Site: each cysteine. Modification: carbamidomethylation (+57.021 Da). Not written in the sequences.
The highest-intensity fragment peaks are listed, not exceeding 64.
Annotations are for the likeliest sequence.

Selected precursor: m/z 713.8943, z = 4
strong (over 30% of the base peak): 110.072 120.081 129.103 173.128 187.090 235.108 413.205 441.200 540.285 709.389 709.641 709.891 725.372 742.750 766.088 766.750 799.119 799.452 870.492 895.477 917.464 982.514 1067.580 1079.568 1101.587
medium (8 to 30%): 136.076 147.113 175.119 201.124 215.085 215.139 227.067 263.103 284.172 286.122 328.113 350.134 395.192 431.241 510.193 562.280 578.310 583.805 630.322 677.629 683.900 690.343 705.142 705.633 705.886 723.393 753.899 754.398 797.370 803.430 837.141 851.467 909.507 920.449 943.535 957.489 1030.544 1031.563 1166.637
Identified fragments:
147.113 y1
284.172 y2
431.241 y3
562.280 y4
690.343 y5
803.430 y6
917.464 y7
1030.544 y8
1101.587 y9
766.088 y19+++
799.119 y20+++
870.492 y22+++
129.103 y1-H2O
227.067 b2-NH3
328.113 b3-NH3
441.200 b4-NH3
723.393 b7-H2O
753.899 b13-H2O++
754.398 b13-NH3++
709.389 parent-H2O++++
709.641 parent-NH3++++
110.072 H immonium
120.081 F immonium
709.891 parent-NH3++++ 13C
799.452 y20+++ 13C
Proposed sequence: QDTLVALRQQLEEVKAINLQMFHK
P(correct): 0.99
Mods: none | Elemental formula: C126H210N36O37S | Precursor mass error: +3.6 ppm | Organism: Homo sapiens

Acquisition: Species of origin: Homo sapiens. enzyme=trypsin. Precursor fragmentation: HCD.